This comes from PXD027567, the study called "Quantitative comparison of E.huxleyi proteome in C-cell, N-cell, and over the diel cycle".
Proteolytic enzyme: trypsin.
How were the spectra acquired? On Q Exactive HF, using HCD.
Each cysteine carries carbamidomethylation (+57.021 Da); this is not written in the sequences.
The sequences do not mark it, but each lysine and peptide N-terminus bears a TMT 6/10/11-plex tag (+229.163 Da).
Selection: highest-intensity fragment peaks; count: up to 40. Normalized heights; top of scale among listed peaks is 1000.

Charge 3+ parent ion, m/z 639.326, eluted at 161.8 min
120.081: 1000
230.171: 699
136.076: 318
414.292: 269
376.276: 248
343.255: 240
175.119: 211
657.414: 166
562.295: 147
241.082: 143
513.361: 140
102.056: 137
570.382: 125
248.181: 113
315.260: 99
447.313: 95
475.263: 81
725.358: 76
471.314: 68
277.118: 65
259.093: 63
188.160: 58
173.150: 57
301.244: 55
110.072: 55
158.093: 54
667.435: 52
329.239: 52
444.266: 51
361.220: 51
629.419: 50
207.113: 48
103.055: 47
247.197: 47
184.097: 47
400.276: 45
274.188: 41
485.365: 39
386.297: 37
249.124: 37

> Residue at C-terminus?
Arginine, R.

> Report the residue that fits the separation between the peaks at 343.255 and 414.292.
gap=71.037; residue=alanine (A); residue mass=71.037

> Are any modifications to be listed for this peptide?
No.

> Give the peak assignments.
y1 +R = 175.119, y2 +V = 274.188, y3 +S = 361.220, y4 +N = 475.263, y5 +S = 562.295, y6 +Y = 725.358, b1 +L = 343.255, b2 +A = 414.292, b3 +V = 513.361, b4 +G = 570.382, b5 +S = 657.414, y1-NH3 = 158.093, a1 = 315.260, a2 = 386.297, a3 = 485.365, a5 = 629.419, int(EE-H2O) = 241.082, int(FE-CO) = 249.124, int(EE) = 259.093, int(FE) = 277.118, E immonium = 102.056, F immonium = 120.081, Y immonium = 136.076, cleaved tag = 230.171

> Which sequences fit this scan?
#1 LAVGSFEEEYSNSVR [almost certain]

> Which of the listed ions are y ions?
y1, y2, y3, y4, y5 and y6.

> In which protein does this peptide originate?
Uncharacterized protein (EHUX00137_LOCUS34297, R1DBQ2), residues 42 to 56.